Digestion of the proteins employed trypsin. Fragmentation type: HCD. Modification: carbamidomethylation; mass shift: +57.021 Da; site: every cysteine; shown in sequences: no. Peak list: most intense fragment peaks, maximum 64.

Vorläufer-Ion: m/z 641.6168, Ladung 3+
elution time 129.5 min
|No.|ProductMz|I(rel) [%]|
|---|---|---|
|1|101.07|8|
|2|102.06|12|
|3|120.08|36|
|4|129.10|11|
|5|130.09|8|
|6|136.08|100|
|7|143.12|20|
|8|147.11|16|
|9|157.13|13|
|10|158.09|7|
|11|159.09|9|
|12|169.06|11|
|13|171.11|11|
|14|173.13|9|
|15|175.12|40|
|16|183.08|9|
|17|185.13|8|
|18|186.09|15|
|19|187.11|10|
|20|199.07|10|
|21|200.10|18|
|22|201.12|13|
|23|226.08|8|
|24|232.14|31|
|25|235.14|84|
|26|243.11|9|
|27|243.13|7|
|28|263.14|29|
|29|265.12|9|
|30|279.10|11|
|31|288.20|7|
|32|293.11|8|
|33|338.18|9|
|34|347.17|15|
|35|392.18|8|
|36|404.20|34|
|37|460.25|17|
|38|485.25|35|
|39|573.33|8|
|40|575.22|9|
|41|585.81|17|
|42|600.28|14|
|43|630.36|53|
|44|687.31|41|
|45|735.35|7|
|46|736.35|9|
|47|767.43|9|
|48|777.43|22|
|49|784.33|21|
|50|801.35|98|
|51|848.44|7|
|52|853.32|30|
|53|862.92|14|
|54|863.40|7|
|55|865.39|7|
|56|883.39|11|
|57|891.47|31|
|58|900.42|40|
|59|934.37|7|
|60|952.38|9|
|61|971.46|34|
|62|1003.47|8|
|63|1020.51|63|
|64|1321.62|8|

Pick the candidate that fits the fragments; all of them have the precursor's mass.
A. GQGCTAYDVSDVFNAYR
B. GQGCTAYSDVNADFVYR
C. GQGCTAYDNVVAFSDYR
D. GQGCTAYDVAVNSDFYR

Choice D, GQGCTAYDVAVNSDFYR. How many b and y ions does each candidate match? 8 for A, 5 for B, 7 for C and 14 for D.

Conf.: confident
Labelled peaks:
mz,ion
101.07,immonium Q
120.08,immonium F
136.08,immonium Y
143.12,VA-CO internal
158.09,a2
169.06,b2-NH3
171.11,VA internal
175.12,y1
186.09,b2
226.08,b3-NH3
243.11,b3
243.13,y3++
279.10,YD internal
338.18,y2
392.18,y6-H2O++
485.25,y3
575.22,b6
600.28,y4
687.31,y5
784.33,y6-NH3
801.35,y6
853.32,b8
883.39,y7-NH3
900.42,y7
934.37,b9-H2O
952.38,b9
971.46,y8
Likely co-fragmented peptide: YVENFGLIDGR, charge 2, m/z 641.83; its peaks: y2 232.14, b2 263.14, y3 347.17, y4 460.25, y6 630.36, y7 777.43, y8 891.47, y9 1020.51